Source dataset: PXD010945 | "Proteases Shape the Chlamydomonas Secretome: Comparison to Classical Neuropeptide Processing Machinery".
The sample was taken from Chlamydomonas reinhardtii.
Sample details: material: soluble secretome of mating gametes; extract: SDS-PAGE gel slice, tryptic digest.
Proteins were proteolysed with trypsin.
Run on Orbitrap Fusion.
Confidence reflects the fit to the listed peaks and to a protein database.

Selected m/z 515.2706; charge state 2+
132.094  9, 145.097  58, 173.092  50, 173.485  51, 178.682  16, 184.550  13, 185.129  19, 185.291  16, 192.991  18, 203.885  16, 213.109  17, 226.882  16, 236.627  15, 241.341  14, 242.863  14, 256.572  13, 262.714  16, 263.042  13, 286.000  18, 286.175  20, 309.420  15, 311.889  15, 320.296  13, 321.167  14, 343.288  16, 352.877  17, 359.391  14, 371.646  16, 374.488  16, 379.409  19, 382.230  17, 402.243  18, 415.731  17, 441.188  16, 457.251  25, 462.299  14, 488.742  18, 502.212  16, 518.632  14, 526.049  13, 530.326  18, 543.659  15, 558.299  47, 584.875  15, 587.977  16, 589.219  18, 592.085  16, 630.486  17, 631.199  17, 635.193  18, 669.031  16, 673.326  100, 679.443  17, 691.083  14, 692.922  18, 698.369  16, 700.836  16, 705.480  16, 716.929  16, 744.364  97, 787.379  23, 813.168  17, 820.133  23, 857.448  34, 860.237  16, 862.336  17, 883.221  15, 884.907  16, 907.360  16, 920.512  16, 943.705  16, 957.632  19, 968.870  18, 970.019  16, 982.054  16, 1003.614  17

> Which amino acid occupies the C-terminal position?
Arginine (R)

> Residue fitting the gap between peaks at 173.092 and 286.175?
Subtraction gives 113.083, which matches the residue mass of leucine or isoleucine (L/I) (113.084).

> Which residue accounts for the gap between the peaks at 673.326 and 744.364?
The gap comes to 71.038. The residue that fits is alanine (A), residue mass 71.037.

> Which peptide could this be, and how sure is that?
1. TALADTPANR [very high, 99%]

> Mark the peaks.
673.33 is y6; 744.36 is y7; 145.10 is a2; 173.09 is b2; 558.30 is y5; 857.45 is y8; 457.25 is y4; 286.18 is b3

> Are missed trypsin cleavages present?
There are none.